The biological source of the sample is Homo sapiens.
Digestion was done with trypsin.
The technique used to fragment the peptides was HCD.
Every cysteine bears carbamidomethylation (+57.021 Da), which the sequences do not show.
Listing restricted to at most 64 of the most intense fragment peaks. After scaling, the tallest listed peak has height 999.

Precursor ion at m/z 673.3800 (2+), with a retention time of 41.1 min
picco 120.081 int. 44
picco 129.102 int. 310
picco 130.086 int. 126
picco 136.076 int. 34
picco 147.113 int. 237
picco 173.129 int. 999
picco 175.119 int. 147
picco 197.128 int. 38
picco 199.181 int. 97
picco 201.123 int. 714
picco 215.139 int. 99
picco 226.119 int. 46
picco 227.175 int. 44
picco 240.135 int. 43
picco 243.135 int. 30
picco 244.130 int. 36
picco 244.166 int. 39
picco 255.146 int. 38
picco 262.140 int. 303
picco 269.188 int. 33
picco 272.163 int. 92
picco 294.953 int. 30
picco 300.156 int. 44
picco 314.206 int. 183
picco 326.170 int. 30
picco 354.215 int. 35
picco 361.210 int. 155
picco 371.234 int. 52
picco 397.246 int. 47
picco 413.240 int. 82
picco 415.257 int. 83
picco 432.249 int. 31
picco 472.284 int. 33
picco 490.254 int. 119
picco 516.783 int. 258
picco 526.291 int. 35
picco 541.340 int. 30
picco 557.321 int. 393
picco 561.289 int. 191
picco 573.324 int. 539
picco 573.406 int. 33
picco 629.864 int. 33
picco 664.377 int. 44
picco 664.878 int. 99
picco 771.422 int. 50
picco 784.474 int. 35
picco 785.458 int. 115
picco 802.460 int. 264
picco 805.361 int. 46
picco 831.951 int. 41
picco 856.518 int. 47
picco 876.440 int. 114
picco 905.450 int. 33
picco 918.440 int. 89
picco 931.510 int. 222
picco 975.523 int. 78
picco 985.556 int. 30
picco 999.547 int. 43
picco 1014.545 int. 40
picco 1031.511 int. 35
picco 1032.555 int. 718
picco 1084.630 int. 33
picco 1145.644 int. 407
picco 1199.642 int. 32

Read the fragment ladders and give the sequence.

Converting the precursor at m/z 673.3800 (2+) to neutral mass gives 1344.745 Da.

y series, read from the C-terminus, starting from water plus a proton (19.018):
y1 147.113: +128.095 = K
y2 262.140: +115.027 = D
y3 361.210: +99.070 = V
y4 490.254: +129.044 = E
y5 561.289: +71.035 = A
y7 802.460: +241.171 = a gap, perhaps K + L/I
y8 931.510: +129.050 = E
y9 1032.555: +101.045 = T
y10 1145.644: +113.089 = L/I
What remains between the final y ion and the whole peptide (MH+)? 200.11 = a gap, perhaps L/I + S, or T + V

b fragments, read from the N-terminus, starting with one proton (1.007):
b2 201.123: +200.116 = a gap, perhaps L/I + S, or T + V
b3 314.206: +113.083 = L/I
b4 415.257: +101.051 = T
b? 856.518: +441.261 = residues left unassigned
b? 985.556: +129.038 = E
b? 1084.630: +99.074 = V
b? 1199.642: +115.012 = D
MH+ - H2O - last b ion: 128.10 = K

Putting the steps together: [gap 200.116]LTE[gap 241.171]AEVDK. This is not a full sequence. L = Leu or Ile.

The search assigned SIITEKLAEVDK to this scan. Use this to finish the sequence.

Gap 200.116 -> SI (200.116)
Gap 241.171 -> KL (241.179)
The whole peptide comes to 1344.750 Da, against 1344.745 measured.

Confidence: probable, 90%
Explained peaks:
ion	m/z
y1 +K	147.113
y2 +D	262.140
y3 +V	361.210
y4 +E	490.254
y5 +A	561.289
y7 +KL	802.460
y8 +E	931.510
y9 +T	1032.555
y9(2+)	516.783
y10 +I	1145.644
y10(2+)	573.324
y11(2+) +I	629.864
b2 +SI	201.123
b3 +I	314.206
b4 +T	415.257
b8	856.518
b9 +E	985.556
b10 +V	1084.630
b11 +D	1199.642
y1-H2O	129.102
y1-NH3	130.086
y2-H2O	244.130
y9-H2O	1014.545
b4-H2O	397.246
b5-H2O	526.291
a2	173.129
precursor-H2O(2+)	664.377
precursor-NH3(2+)	664.878
int. IT-H2O	197.128
int. II-CO	199.181
int. IT	215.139
int. II	227.175
int. AEV	300.156
int. LAEV	413.240